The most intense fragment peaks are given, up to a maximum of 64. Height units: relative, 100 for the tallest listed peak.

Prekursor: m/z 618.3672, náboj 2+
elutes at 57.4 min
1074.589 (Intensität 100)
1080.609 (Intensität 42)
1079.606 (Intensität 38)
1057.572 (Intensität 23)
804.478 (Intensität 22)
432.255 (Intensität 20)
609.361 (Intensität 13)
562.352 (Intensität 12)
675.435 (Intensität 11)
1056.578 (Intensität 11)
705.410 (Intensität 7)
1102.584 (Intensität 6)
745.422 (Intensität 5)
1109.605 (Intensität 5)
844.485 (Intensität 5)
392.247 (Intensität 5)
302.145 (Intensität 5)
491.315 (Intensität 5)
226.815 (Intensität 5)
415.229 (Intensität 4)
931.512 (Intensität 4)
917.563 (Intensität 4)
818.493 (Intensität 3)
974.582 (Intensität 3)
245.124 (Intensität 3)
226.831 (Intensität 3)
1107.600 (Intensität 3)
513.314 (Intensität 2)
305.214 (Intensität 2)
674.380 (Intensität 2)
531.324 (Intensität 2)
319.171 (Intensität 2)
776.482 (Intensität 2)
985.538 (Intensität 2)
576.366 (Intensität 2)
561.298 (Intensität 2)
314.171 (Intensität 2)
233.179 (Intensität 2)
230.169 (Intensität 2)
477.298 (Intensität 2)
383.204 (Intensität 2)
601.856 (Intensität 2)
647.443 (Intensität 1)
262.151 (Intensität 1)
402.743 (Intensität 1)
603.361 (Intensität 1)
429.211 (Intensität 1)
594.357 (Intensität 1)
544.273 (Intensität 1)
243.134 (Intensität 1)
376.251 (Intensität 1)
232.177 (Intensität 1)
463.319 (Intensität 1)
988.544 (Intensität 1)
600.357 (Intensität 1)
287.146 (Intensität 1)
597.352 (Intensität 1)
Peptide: (tmtpro)-SVALELGSR
Probability correct: 0.99
PTMs: a TMTpro tag on the N-terminus; Molecular formula: C47[13C]7H95N13[15N]2O17; Calculated monoisotopic mass: 1234.7206 Da; Matched intensity: 33%; Backbone bonds with an ion: 7 of 8; Organism: Bdellovibrio bacteriovorus; Measured neutral mass: 1234.720 Da
Peak labels: 262.151 -> y2; 319.171 -> y3; 432.255 -> y4; 561.298 -> y5; 674.380 -> y6; 745.422 -> y7; 844.485 -> y8; 392.247 -> b1; 491.315 -> b2; 562.352 -> b3; 675.435 -> b4; 804.478 -> b5; 917.563 -> b6; 974.582 -> b7; 245.124 -> y2-NH3; 302.145 -> y3-NH3; 415.229 -> y4-NH3; 544.273 -> y5-NH3; 463.319 -> a2; 647.443 -> a4; 776.482 -> a5; 609.361 -> parent-H2O²⁺; 314.171 -> internal ALE; 305.214 -> cleaved tag

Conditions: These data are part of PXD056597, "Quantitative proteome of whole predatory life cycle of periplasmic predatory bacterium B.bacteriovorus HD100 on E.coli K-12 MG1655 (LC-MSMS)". Material from Bdellovibrio bacteriovorus HD100 was analysed. The digestion used trypsin. The instrument in this experiment was Orbitrap Fusion Lumos.